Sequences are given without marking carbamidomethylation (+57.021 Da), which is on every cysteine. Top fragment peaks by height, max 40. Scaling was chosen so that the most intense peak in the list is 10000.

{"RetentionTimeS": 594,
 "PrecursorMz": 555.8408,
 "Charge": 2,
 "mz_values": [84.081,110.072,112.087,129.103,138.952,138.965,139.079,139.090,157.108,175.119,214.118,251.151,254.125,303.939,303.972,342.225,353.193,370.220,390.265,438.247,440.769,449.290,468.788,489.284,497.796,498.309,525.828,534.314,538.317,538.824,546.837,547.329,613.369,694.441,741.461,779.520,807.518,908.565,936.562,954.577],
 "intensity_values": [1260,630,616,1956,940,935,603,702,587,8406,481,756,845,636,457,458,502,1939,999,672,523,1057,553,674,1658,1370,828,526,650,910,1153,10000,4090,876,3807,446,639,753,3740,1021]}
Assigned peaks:
y1 +R	175.119
y5	613.369
y6 +K	741.461
y7^2 +R	449.290
b2 +VN	214.118
b3 +R	370.220
b4 +K	498.309
b6 +PV	694.441
b7 +I	807.518
b8 +E	936.562
b8^2	468.788
y1-18	157.108
y7-17^2	440.769
y8-17^2	497.796
b3-17	353.193
a3	342.225
a7	779.520
a8	908.565
precursor-18^2	546.837
precursor-17^2	547.329
imm(K-17)	84.081
imm(R-17)	112.087
Sequence: VNRKPVIER
Certainty: 0.99
PTMs: none
Elemental formula: C48H87N17O13
Monoisotopic mass: 1109.6669 Da
Mass error: +0.1 ppm
Share of listed intensity explained: 75%
Bond coverage: 6 of 8
From protein: Titin (Ttn, A2ASS6)
Taxon: Mus musculus

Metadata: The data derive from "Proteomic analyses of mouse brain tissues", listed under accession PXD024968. The sample was sourced from Mus musculus. Cleaved with trypsin. Acquisition details: instrument Q Exactive HF, fragmentation HCD.